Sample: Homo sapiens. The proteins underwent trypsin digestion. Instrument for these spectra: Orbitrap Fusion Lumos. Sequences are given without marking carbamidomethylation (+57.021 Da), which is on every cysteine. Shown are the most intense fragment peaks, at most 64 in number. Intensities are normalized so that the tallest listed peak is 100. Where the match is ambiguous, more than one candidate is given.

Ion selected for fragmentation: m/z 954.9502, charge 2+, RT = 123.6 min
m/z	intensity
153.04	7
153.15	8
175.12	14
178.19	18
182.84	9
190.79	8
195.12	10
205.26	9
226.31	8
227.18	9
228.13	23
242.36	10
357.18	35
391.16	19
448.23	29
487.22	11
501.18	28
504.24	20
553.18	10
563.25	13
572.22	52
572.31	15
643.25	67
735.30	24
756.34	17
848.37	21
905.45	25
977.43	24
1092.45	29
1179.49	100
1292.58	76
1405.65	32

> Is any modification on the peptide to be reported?
No, none.

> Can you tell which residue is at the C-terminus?
R (arginine).

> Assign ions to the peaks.
y1 (175.12) | y3 (448.23) | y4 (563.25) | y6 (735.30) | y7 (848.37) | y8 (977.43) | y9 (1092.45) | y10 (1179.49) | y11 (1292.58) | y12 (1405.65) | b2 (228.13) | b3 (357.18) | b4 (504.24) | b4-NH3 (487.22) | internal-LL (227.18) | internal-NEF (391.16)

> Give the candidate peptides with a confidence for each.
1. LNEFLLSDEIGDDSWR (prob. 99%)